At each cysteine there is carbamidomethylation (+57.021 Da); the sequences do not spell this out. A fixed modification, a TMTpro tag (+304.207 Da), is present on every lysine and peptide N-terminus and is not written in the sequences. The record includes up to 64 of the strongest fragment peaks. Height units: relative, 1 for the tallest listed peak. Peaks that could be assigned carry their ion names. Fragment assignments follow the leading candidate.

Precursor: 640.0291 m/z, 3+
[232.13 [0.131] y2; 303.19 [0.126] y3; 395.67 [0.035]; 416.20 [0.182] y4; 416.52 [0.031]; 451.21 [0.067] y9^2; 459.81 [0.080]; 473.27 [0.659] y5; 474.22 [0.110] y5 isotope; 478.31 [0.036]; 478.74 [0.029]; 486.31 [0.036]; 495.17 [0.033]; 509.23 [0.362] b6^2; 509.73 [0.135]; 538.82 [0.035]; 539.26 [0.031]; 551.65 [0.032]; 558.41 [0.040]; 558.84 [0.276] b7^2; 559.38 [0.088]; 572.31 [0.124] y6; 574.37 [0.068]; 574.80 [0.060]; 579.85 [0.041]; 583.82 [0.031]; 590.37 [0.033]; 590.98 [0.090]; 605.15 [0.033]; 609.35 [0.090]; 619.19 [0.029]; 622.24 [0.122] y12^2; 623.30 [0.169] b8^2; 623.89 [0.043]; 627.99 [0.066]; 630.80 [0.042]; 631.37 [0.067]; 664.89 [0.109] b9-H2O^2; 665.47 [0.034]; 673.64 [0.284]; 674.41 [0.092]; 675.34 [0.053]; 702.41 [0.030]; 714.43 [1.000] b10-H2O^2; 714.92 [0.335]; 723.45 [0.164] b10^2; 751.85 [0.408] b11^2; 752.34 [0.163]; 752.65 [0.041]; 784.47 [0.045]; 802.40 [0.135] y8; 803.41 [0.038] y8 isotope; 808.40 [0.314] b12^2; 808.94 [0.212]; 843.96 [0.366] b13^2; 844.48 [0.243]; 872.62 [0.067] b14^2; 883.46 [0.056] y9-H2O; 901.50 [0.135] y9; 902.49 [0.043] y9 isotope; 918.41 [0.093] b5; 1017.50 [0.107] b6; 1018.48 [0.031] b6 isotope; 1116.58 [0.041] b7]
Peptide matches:
1) AWLDQVVETVGLAGR, probability 99%
Modifications: only the fixed ones
Theoretical neutral mass: 1917.0645 Da
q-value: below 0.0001
Source protein: Methionine ABC transporter ATP-binding protein (KY5_3312c, A0A291Q956)
Position in protein: 137-151
Measured neutral mass: 1917.065 Da
Order taken from the database: A1-L3, D4-Q5

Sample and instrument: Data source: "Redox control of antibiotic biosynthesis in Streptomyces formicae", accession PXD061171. Taxonomy: Streptomyces formicae. Peptides were produced with trypsin as the protease. The peptide ions were fragmented by CID; the mass spectrometer was Orbitrap Eclipse. Fragments were measured at unit resolution, so match them within 0.5 m/z.